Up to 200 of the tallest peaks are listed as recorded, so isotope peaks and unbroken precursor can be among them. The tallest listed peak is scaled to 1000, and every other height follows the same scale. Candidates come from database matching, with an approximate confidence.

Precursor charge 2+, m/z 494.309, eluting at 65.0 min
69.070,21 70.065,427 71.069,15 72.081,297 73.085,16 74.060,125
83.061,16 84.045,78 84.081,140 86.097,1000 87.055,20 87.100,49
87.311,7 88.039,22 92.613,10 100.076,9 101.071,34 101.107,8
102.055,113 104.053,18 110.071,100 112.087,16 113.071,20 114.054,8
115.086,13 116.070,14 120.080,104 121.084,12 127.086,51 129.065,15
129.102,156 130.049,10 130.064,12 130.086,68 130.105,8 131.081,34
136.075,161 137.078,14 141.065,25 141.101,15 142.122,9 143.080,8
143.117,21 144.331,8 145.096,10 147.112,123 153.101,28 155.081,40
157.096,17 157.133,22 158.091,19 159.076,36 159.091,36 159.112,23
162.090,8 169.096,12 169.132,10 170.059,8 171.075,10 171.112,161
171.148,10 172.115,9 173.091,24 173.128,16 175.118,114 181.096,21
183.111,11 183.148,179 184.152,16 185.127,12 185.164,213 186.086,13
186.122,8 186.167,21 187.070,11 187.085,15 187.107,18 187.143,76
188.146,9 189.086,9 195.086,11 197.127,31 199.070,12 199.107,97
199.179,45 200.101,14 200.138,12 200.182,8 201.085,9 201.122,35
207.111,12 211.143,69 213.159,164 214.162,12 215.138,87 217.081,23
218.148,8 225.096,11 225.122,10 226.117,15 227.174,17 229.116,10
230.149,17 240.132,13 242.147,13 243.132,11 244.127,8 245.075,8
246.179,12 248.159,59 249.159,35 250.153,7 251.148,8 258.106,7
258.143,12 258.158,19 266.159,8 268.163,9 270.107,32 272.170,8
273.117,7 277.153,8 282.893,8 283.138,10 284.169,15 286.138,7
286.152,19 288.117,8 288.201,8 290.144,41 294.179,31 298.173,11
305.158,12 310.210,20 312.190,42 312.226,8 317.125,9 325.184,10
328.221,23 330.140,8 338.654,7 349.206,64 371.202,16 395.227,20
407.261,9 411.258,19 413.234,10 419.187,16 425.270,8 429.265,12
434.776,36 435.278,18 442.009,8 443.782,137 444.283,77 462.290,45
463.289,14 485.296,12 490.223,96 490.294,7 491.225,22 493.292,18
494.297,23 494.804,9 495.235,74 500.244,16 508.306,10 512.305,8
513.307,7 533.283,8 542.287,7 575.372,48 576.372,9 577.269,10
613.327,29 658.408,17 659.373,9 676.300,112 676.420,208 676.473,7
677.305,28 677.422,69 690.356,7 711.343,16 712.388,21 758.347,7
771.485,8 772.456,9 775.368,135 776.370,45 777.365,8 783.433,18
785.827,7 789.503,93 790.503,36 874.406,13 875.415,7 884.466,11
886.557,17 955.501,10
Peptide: TPITILTTK
Estimated probability: 99%
Alternatives: n/a
Chemical formula: C45H82N10O14
Calculated monoisotopic mass: 986.6012 Da
Matched intensity: 52%
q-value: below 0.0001
Protein's organism: Sparus aurata
Measured neutral mass: 986.603 Da
Order not fixed by the main ion series: none
Identified fragments:
y1	147.112
y2	248.159
y3	349.206
y4	462.290
y5	575.372
y6	676.420
y7	789.503
y8	886.557
y8++	443.782
b2	199.107
b3	312.190
b4	413.234
y1-H2O	129.102
y1-NH3	130.086
y2-H2O	230.149
y4-H2O	444.283
y6-H2O	658.408
y8-H2O++	434.776
b2-H2O	181.096
b3-H2O	294.179
b4-H2O	395.227
b5-H2O	508.306
a1	74.060
a2	171.112
prec-H2O++	485.296
int. PI-CO	183.148
int. IT-CO	187.143
int. IT-H2O	197.127
int. IL-CO	199.179
int. PI	211.143
int. IT	215.138
int. IL	227.174
int. ITI-H2O	310.210
int. ITI	328.221
int. PITI	425.270
int. TILT	429.265
P immonium	70.065
K-NH3 immonium	84.081
L/I immonium	86.097
K immonium	101.107
P immonium 13C	71.069
L/I immonium 13C	87.100
a2 13C	172.115
int. PI-CO 13C	184.152
int. IT-CO 13C	188.146
int. IL-CO 13C	200.182
y8-H2O++ 13C	435.278
y4 13C	463.289
y5 13C	576.372
y6 13C	677.422
y7 13C	790.503

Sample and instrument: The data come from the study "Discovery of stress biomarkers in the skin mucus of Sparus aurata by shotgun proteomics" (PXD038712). Derived from Sparus aurata. Conditions of this sample: material: skin mucus; treatment: hypoxia. Enzyme used for proteolysis: trypsin. Data acquired on Q Exactive.